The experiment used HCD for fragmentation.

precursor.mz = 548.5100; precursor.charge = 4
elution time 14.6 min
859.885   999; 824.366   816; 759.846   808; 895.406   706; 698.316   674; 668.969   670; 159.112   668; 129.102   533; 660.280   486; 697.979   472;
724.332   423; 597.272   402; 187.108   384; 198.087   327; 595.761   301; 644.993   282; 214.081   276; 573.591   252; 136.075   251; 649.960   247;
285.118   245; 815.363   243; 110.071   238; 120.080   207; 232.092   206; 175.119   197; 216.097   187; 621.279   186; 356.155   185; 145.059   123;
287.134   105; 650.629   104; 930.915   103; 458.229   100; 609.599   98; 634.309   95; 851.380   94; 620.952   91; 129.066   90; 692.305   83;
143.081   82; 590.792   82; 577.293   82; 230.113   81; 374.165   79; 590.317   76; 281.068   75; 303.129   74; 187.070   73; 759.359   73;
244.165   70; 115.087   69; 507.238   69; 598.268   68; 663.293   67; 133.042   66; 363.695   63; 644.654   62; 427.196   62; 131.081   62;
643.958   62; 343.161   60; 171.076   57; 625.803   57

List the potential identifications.
VSGSAAAEAKEC[Carbamidomethyl]DRPC[Carbamidomethyl]VNGGR, 0.90

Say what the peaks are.
ion	m/z
int AA-CO	115.09
immonium C(cam)	133.04
int AA	143.08
int SG	145.06
a2	159.11
y1	175.12
b2	187.11
int GSA-H2O	198.09
int SGS-H2O	214.08
int GSA	216.10
int SAA	230.11
int SGS	232.09
int GSAA	287.13
int SGSA	303.13
int AAAE	343.16
y8^2+	458.23
y15^3+	573.59
y10^2+	595.76
y16^3+	597.27
y17^3+	620.95
y18^3+	649.96
y11^2+	660.28
y19^3+	668.97
y20^3+	697.98
y20^3+ M+1	698.32
y12^2+	724.33
y7	759.36
y13^2+	759.85
y14-H2O^2+	815.36
y14^2+	824.37
y15-NH3^2+	851.38
y15^2+	859.89
y16^2+	895.41
y17^2+	930.92

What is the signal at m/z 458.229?
m/z 458.229 is labelled y8^2+, which refers to the last 8 residues (RPCVNGGR), charge 2+.